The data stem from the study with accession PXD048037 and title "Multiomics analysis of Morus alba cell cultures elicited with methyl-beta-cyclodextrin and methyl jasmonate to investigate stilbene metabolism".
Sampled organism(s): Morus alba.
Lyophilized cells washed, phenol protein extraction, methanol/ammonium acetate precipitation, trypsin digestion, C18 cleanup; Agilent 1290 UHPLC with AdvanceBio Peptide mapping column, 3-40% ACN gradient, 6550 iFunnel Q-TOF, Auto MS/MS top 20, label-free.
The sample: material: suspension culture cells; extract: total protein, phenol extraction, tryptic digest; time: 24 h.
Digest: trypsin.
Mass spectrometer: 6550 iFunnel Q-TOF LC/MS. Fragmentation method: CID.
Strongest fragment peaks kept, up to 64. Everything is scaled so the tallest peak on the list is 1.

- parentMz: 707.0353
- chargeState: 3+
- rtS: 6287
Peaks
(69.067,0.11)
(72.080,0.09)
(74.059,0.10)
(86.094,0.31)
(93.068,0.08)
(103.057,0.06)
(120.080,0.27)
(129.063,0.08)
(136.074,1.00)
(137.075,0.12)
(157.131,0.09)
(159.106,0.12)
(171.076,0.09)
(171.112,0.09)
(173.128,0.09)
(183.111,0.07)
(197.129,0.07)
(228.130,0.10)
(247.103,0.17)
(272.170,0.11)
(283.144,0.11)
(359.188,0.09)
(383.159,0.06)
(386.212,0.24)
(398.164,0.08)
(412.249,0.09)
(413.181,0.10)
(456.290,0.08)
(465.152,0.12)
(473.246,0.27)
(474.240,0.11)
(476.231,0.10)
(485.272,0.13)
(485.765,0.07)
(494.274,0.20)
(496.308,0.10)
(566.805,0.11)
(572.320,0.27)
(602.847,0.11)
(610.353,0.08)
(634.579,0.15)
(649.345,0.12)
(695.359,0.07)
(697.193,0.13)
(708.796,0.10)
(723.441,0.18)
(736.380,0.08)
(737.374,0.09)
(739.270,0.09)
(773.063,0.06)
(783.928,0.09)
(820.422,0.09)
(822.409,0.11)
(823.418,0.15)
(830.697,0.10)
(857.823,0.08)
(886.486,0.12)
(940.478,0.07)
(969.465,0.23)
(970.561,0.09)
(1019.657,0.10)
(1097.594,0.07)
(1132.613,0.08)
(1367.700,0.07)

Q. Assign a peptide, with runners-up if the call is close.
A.
  TPILANIYTYFSYVSNPR - high, 99%

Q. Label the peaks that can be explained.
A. 136.07 (Y immonium), 86.09 (L/I immonium), 120.08 (F immonium), 572.32 (y5), 473.25 (y4), 386.21 (y3), 969.47 (y8), 723.44 (b7), 886.49 (b8), 822.41 (y7), 272.17 (y2), 476.23 (y8-H2O++), 496.31 (b5), 74.06 (a1), 359.19 (y6-H2O++), 72.08 (V immonium), 171.11 (a2), 1132.61 (b10-H2O), 610.35 (b6), 1367.70 (b12-NH3)

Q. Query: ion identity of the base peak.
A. The ion Y immonium gives the peak at m/z 136.074; it corresponds to the immonium ion of tyrosine.

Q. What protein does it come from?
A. glucan endo-1,3-beta-D-glucosidase (V5XWU1), residues 194 to 211.